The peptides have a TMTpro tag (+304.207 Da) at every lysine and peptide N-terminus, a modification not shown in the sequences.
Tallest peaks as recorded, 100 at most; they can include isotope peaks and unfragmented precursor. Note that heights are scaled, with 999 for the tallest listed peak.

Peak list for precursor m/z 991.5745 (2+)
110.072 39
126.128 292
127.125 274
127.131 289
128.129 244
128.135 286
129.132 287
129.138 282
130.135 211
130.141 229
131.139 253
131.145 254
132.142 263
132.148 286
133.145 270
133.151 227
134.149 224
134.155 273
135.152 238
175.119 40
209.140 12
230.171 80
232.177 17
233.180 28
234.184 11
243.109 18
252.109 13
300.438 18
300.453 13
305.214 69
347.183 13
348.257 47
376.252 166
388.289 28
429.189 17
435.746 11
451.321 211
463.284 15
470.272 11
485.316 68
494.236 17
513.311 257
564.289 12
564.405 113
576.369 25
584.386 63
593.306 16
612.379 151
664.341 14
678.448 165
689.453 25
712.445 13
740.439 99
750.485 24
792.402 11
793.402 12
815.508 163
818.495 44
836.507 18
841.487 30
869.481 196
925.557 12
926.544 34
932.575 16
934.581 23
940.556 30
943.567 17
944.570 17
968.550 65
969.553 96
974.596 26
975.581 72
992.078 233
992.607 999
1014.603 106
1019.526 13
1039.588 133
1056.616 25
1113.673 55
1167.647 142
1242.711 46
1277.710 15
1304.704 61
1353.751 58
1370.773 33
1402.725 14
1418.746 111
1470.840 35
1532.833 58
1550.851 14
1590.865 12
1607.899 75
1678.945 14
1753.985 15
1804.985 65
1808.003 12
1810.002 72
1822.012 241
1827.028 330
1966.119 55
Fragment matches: 126.13 reporter ion, 127.13 reporter ion, 129.13 reporter ion, 132.15 reporter ion, 128.14 reporter ion, 129.14 reporter ion, 127.13 reporter ion, 134.16 reporter ion, 133.15 reporter ion, 132.14 reporter ion, 513.31 b2, 131.15 reporter ion, 131.14 reporter ion, 128.13 reporter ion, 135.15 reporter ion, 130.14 reporter ion, 133.15 reporter ion, 134.15 reporter ion, 451.32 y1, 130.14 reporter ion, 869.48 b5, 376.25 b1, 678.45 y3, 815.51 y4, 612.38 b3, 1167.65 b8, 1039.59 b7, 564.41 y2, 1418.75 b10, 1014.60 y6, 740.44 b4, 305.21 whole tag, 485.32 a2, 968.55 b6, 584.39 a3, 1304.70 b9, 1353.75 y9-NH3, 1113.67 y7, 348.26 a1, 1242.71 y8, 110.07 imm(H), 926.54 y5-NH3, 1370.77 y9, 841.49 a5, 940.56 a6, 494.24 internal HVQE, 944.57 y5 iso1, 943.57 y5, 712.45 a4, 252.11 internal HN
Sequences that fit:
* AHVQEVAQHNLK, very strong
Mods: only the fixed ones
Theoretical neutral mass: 1981.1354 Da
Mass error: -0.5 ppm
Share of listed intensity explained: 71%
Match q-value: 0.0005
From protein: Kinectin (KTN1, Q86UP2)
Residues: 909-920
Protein's organism: Homo sapiens
Measured neutral mass: 1981.134 Da
Order not shown by the fragments: none

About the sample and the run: Sample from Homo sapiens. Heart tissue reduced/alkylated (TCEP, chloroacetamide), SP3 Lys-C/trypsin digestion, TiO2 then Fe-NTA phosphopeptide enrichment, TMTpro labelling, high-pH reversed-phase fractionation into 12 fractions, nanoLC C18 on Q Exactive HF-X, DDA top15 HCD. Peptides were generated by digestion with trypsin. MS/MS acquired on Q Exactive HF-X. Fragment peaks have been charge-reduced to 1+ wherever their charge could be determined.